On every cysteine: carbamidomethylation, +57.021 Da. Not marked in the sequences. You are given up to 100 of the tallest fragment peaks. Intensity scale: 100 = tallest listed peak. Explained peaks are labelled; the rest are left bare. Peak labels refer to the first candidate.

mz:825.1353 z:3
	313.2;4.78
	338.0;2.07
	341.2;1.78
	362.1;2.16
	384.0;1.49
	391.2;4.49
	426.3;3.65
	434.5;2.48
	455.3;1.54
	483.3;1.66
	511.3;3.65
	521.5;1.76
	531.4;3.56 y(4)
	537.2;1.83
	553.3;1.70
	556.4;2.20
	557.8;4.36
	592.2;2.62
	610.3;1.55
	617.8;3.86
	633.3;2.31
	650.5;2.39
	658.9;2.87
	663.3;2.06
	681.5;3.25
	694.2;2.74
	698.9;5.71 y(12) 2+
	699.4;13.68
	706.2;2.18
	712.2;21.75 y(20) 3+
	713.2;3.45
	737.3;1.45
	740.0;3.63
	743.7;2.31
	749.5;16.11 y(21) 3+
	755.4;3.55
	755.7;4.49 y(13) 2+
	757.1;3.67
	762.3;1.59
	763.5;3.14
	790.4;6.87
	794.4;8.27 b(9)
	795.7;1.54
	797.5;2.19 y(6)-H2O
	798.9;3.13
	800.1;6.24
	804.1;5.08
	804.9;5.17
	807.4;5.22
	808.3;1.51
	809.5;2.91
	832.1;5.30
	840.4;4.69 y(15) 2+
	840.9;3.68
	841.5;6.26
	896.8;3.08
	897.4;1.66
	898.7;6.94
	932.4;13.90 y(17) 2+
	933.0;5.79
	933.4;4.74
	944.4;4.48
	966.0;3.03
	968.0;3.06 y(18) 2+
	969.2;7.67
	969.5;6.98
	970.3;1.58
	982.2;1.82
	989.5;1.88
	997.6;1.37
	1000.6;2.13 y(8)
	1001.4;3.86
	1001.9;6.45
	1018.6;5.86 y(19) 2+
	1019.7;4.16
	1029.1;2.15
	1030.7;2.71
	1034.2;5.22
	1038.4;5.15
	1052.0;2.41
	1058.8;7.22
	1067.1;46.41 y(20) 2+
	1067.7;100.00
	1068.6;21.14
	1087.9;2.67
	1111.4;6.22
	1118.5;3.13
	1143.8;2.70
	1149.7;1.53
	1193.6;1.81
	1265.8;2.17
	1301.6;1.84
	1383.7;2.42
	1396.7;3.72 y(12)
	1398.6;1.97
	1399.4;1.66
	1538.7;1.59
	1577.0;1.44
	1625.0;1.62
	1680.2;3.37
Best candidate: VGALPTAALGILPSVIGQFHQQQK 99%
Precursor error: -0.5 ppm
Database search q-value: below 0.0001
Source protein: Uncharacterized HTH-type transcriptional regulator YdcI (ydcI, P77171)
Species: Escherichia coli
Measured neutral mass: 2472.384 Da
Residues whose order the peaks leave open: V1-A3, A8-L9, G10-I11, P13-I16, G17-H20, Q21-K24

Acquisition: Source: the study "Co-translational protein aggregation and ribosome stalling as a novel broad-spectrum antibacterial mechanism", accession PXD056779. Derived from Escherichia coli. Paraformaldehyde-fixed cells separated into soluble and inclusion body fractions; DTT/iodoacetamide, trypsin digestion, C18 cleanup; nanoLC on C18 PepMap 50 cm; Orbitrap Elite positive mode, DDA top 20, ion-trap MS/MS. Conditions of this sample: material: cells. Digest: trypsin. The mass spectrometer used for acquisition was LTQ Orbitrap Elite. Fragments were measured at unit resolution, so match them within 0.5 m/z.